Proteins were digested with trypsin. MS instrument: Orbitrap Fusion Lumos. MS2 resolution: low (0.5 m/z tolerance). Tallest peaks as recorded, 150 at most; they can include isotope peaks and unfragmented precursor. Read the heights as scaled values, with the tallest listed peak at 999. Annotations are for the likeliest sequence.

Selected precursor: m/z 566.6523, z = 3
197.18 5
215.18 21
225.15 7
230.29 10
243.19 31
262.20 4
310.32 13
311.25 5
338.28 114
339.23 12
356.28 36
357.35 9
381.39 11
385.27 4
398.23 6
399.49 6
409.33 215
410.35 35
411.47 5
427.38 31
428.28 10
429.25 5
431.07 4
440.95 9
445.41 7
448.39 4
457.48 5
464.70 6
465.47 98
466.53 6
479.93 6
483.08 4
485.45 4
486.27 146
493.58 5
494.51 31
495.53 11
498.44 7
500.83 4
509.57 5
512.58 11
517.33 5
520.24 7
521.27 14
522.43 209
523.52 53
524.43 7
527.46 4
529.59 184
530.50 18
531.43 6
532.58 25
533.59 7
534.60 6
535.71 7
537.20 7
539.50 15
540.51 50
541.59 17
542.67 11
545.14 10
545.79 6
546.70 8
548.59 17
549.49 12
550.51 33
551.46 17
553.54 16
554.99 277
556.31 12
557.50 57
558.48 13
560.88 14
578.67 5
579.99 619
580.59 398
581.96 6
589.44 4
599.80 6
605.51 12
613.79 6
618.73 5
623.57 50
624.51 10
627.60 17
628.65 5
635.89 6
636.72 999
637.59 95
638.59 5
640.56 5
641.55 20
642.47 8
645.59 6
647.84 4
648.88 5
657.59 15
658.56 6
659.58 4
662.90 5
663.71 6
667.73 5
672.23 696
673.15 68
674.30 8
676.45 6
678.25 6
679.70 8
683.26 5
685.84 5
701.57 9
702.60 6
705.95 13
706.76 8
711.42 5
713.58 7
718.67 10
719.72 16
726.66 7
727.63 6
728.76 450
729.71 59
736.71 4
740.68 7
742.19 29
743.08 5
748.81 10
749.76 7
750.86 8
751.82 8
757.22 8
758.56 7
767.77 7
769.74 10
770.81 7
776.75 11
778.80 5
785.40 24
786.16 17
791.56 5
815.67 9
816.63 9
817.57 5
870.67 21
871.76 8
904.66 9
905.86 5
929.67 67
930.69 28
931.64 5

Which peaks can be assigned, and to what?
- y10, 929.67
- y10^2, 465.47
- y11^2, 529.59
- y12^2, 579.99
- y13^2, 636.72
- y14^2, 672.23
- y15^2, 728.76
- y15^3, 486.27
- b2, 243.19
- b3, 356.28
- b5, 540.51
- b3-18, 338.28
- b4-18, 409.33
- b5-18, 522.43
- b6-18, 623.57
- a2, 215.18
- b3+i, 357.35
- b4-18+i, 410.35
- b5-18+i, 523.52
- b5+i, 541.59
- b6-18+i, 624.51
- y10+i, 930.69

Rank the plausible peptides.
ELLALTKPGGGESGQIK (0.99)

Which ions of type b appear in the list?
b2, b3 and b5.

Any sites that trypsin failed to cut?
None.

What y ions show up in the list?
y10, y11, y12, y13, y14 and y15.

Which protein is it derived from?
C2 domain-containing protein (SELMODRAFT_438513, D8QWG2), residues 192 to 208; the same sequence is also encoded elsewhere (other genes: 1).